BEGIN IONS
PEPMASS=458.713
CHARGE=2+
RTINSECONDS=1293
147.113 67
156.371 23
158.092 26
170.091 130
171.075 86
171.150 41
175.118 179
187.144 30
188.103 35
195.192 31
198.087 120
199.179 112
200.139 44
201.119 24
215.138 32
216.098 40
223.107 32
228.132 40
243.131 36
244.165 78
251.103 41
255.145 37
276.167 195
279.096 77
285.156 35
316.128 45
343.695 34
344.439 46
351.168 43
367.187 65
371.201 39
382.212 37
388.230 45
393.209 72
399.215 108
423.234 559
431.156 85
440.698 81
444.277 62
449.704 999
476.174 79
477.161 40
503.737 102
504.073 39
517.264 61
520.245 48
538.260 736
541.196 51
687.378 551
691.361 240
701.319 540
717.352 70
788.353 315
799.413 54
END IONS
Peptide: QSYDFTR 0.99
Chemical formula: C40H57N11O14
Bond coverage: 6 of 6
Order not shown by the fragments: none
Annotation:
175.118 → y1
276.167 → y2
423.234 → y3
538.260 → y4
701.319 → y5
351.168 → y5++
788.353 → y6
216.098 → b2
158.092 → y1-NH3
520.245 → y4-H2O
198.087 → b2-H2O
476.174 → b4-H2O
477.161 → b4-NH3
188.103 → a2
449.704 → prec-H2O++
223.107 → int SY-CO
251.103 → int SY
279.096 → int YD

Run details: Species of origin: Arabidopsis thaliana. Recorded for this sample: strain: PSB-D cell culture; material: cell suspension culture cells. Digestion of the proteins employed trypsin. What were the spectra measured on? Q Exactive.